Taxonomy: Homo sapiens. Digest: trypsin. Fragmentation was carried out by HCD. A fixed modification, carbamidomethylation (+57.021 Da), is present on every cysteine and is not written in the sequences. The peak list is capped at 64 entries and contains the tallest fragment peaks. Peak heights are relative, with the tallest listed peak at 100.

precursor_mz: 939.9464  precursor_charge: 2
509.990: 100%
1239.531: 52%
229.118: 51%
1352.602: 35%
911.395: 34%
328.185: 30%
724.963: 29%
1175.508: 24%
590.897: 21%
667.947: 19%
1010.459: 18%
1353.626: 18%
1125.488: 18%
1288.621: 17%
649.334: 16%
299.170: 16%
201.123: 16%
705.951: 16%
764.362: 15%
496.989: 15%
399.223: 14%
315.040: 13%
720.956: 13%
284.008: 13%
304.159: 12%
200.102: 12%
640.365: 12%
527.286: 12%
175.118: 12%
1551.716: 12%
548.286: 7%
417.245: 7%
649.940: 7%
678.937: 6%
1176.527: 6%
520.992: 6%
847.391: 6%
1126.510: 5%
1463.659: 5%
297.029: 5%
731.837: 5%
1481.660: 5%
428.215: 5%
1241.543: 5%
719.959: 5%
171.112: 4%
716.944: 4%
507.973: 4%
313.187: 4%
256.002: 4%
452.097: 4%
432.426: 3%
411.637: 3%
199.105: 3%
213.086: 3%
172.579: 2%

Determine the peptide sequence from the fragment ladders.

The neutral mass is 1877.878 Da for the 2+ precursor at m/z 939.9464.

y ladder (C-terminus first), start = water + proton (19.018):
y1 175.118: +156.100 = R
y2 304.159: +129.041 = E
y3 417.245: +113.086 = L/I
y4 548.286: +131.041 = M
y5 649.334: +101.048 = T
y6 764.362: +115.028 = D
y7 911.395: +147.033 = M(+15.99)
y8 1010.459: +99.064 = V
y9 1125.488: +115.029 = D
y10 1239.531: +114.043 = N
y11 1352.602: +113.071 = L/I
y13 1551.716: +199.114 = maybe A + K, or A + Q; order not shown
The gap from the last y ion to the whole peptide (MH+) is 327.17, which corresponds to an unread stretch

We read the b series from the N-terminus, starting from a proton (1.007):
b2 229.118: +228.111 = maybe D + L/I, or E + V, or M + P; order not shown
b3 328.185: +99.067 = V
b4 399.223: +71.038 = A
b5 527.286: +128.063 = Q
b6 640.365: +113.079 = L/I

From these steps alone: (228.111 Da)VAQLNDVM(ox)DTMLER. Any L could be I.

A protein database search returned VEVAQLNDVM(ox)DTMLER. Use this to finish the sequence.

228.111 = VE (calculated 228.111)
Its calculated mass is 1877.886 Da, and the precursor gives 1877.878.

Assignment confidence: 99%
Fragment matches:
y1 175.118
y2 304.159
y3 417.245
y4 548.286
y5 649.334
y6 764.362
y7 911.395
y8 1010.459
y9 1125.488
y10 1239.531
y11 1352.602
y13 1551.716
b2 229.118
b3 328.185
b4 399.223
b5 527.286
b6 640.365
y7-CH4SO 847.391
y11-CH4SO 1288.621
y12-NH3 1463.659
y12-H2O 2+ 731.837
a2 201.123
VA internal 171.112
AQ internal 200.102
VAQ internal 299.170
AQL internal 313.187
EVAQ internal 428.215